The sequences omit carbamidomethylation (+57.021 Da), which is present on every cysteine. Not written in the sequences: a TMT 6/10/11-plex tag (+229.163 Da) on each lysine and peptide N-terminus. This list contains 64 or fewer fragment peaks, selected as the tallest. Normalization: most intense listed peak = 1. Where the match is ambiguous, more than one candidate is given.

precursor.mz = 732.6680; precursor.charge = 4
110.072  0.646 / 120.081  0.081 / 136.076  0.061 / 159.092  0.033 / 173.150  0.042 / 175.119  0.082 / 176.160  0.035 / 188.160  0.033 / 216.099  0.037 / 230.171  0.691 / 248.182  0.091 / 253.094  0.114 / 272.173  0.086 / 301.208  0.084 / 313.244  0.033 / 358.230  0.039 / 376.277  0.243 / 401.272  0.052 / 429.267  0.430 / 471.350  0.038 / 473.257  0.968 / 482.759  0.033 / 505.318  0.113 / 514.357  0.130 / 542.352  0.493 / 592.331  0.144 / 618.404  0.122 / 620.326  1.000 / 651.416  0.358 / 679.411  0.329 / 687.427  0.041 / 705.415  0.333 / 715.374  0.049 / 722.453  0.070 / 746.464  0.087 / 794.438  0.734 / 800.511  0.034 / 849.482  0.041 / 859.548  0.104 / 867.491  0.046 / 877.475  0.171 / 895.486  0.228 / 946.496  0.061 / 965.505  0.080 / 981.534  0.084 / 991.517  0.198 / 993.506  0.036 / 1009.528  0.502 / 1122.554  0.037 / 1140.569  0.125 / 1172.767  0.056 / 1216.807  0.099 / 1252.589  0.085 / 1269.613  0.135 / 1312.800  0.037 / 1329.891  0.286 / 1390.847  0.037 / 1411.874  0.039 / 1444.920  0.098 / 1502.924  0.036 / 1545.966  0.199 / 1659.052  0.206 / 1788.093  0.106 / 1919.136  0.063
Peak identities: y(1) +K at 376.277, y(2) +E at 505.318, y(3) +L at 618.404, y(4) +Q at 746.464, y(5) +L at 859.548, y(6) +K at 1216.807, y(7) +L at 1329.891, y(8) +D at 1444.920, y(9) +T at 1545.966, y(10) +L at 1659.052, y(11) +E at 1788.093, y(12) +M at 1919.136, b(1) +A at 301.208, b(2) +Q at 429.267, b(3) +L at 542.352, b(4) +H at 679.411, b(5) +D at 794.438, b(6) +T at 895.486, b(7) +N at 1009.528, b(8) +M at 1140.569, b(9) +E at 1269.613, b(6)-H2O at 877.475, b(7)-H2O at 991.517, b(8)-H2O at 1122.554, b(9)-NH3 at 1252.589, a(2) at 401.272, a(3) at 514.357, a(4) at 651.416, a(6) at 867.491, a(7) at 981.534, internal TN at 216.099, internal HD at 253.094, internal LK at 471.350, internal TDLK at 687.427, imm(H) at 110.072, intact tag at 230.171
Best match: AQLHDTNMELTDLKLQLEK
Assignment confidence: 0.99
Modifications: only the fixed ones | Elemental formula: C120[13C]12H222N29[15N]3O39S | Monoisotopic mass: 2926.6406 Da | Mass error: +0.8 ppm | Intensity explained: 67% | Protein: Protein phosphatase 1 regulatory subunit 12A (PPP1R12A, O14974) | Residues: 948-966 | Taxon: Homo sapiens | Precursor neutral mass: 2926.643 Da

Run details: Taxon: Homo sapiens. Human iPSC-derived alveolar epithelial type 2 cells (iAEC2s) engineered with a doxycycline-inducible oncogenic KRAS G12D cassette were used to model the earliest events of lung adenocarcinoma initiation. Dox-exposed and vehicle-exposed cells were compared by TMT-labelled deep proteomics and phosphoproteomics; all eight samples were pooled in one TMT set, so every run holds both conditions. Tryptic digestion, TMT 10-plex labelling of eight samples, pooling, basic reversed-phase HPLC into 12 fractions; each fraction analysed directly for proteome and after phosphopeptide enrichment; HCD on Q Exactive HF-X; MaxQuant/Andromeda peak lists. Sample details: strain: iPSC line with NKX2-1 GFP and SFTPC tdTomato reporters; material: iPSC-derived alveolar epithelial type 2 cells; genotype: doxycycline-inducible KRAS G12D in AAVS1; extract: whole proteome; tmt mix: doxycycline vs vehicle. The sample was digested using trypsin. Tandem mass spectra were obtained on Q Exactive HF-X. Fragments with a clear isotope pattern were recalculated as singly charged ions.